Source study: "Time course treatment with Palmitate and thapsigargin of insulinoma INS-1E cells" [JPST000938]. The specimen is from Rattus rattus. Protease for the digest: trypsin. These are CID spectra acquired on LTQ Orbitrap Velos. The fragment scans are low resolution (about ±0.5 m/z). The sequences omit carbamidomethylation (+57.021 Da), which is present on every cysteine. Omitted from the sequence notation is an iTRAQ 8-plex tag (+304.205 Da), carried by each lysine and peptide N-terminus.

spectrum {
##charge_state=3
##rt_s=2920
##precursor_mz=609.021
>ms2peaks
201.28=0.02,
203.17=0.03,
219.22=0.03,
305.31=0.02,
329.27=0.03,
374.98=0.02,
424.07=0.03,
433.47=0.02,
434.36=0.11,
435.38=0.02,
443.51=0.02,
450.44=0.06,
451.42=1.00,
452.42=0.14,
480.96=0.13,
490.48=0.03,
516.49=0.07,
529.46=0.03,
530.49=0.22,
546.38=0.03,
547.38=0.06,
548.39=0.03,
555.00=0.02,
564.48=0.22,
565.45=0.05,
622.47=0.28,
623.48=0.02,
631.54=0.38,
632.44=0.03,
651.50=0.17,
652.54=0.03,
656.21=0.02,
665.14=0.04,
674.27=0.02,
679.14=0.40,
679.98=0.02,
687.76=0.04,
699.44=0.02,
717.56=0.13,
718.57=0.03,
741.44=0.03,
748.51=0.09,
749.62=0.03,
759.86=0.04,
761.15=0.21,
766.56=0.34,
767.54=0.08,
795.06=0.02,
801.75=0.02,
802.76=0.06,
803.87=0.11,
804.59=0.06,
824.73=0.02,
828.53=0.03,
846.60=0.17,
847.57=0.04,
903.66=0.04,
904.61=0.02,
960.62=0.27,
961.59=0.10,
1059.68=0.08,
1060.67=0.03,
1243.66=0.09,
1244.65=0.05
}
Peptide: ELGLEGGVDSLK
Match confidence: high, 99%
Calculated mass: 1824.0454 Da; Share of listed intensity explained: 77%; Backbone bonds with an ion: 10 of 11; From protein: DnaJ heat shock protein family (Hsp40) member C9 (Dnajc9, A0ABK0KXH0); Precursor neutral mass: 1824.041 Da; Order not shown by the fragments: G3-L4
Fragment ions: 434.36 = b1+, 435.38 = b1+ 13C, 443.51 = b6-H2O++, 451.42 = y1+, 480.96 = b7++, 490.48 = y7++, 529.46 = b2-H2O+, 530.49 = b8++, 547.38 = b2+, 548.39 = b2+ 13C, 564.48 = y2+, 565.45 = y2+ 13C, 622.47 = b10-H2O++, 631.54 = b10++, 651.50 = y3+, 652.54 = y3+ 13C, 679.14 = b11-H2O++, 717.56 = b4+, 718.57 = b4+ 13C, 748.51 = y4-H2O+, 766.56 = y4+, 767.54 = y4+ 13C, 828.53 = b5-H2O+, 846.60 = b5+, 903.66 = b6+, 960.62 = b7+, 961.59 = b7+ 13C, 1059.68 = b8+, 1060.67 = b8+ 13C, 1243.66 = b10-H2O+, 1244.65 = b10-H2O+ 13C